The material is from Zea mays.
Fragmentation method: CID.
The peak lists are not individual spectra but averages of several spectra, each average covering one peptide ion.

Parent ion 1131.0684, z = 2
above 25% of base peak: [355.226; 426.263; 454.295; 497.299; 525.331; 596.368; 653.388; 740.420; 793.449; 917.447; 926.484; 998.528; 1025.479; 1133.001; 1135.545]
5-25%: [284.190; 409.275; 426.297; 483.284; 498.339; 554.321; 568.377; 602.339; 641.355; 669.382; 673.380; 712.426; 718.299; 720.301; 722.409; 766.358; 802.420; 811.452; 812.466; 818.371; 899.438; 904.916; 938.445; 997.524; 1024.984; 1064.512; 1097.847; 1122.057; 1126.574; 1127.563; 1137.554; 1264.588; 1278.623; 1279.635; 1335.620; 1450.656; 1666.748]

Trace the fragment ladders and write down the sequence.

For the precursor at m/z 1131.0684 in charge state 2+, the neutral mass is 2260.122 Da.

Starting from water plus a proton (19.018), the y series reads from the C-terminus:
y(n) 602.339: +583.321 = a stretch of undetermined residues
y(n) 673.380: +71.041 = A
y(n) 802.420: +129.040 = E
y(n) 917.447: +115.027 = D
y(n) 1064.512: +147.065 = F
y(n) 1135.545: +71.033 = A
y(n) 1264.588: +129.043 = E
y(n) 1335.620: +71.032 = A
y(n) 1450.656: +115.036 = D
How far from the last y ion to MH+? 810.47 = a stretch of undetermined residues

Series: b; read from: N-terminus; start: a proton (1.007):
b(n) 284.190: +283.183 = a stretch of undetermined residues
b(n) 355.226: +71.036 = A
b(n) 454.295: +99.069 = V
b(n) 525.331: +71.036 = A
b(n) 596.368: +71.037 = A
b(n) 653.388: +57.020 = G
b(n) 740.420: +87.032 = S
b(n) 811.452: +71.032 = A
b(n) 926.484: +115.032 = D
b(n) 997.524: +71.040 = A
b(n) 1126.574: +129.050 = E

Result: [283.183 Da]AVAAGSADAEAFDEA[583.321 Da], incomplete where a mass is shown.

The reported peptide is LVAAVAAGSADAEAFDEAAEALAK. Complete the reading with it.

The gap of 283.183 is LVA, calculated 283.190.
The gap of 583.321 is AEALAK, calculated 583.333.
Calculated mass 2260.122 Da; observed 2260.122 Da.

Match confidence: 99%
What each peak is:
- b3, 284.19
- b4, 355.23
- a5, 426.30
- b5, 454.30
- b6, 525.33
- a7, 568.38
- b7, 596.37
- y6, 602.34
- b8, 653.39
- y7, 673.38
- a9, 712.43
- b9-18, 722.41
- b9, 740.42
- b10-18, 793.45
- y8, 802.42
- b10, 811.45
- b10 13C, 812.47
- y9-18, 899.44
- y9, 917.45
- b11, 926.48
- b12, 997.52
- b12 13C, 998.53
- y22(2+), 1024.98
- y22(2+) 13C, 1025.48
- y10, 1064.51
- precursor-18(2+), 1122.06
- b13, 1126.57
- b13 13C, 1127.56
- y11, 1135.55
- y12, 1264.59
- y13, 1335.62
- y14, 1450.66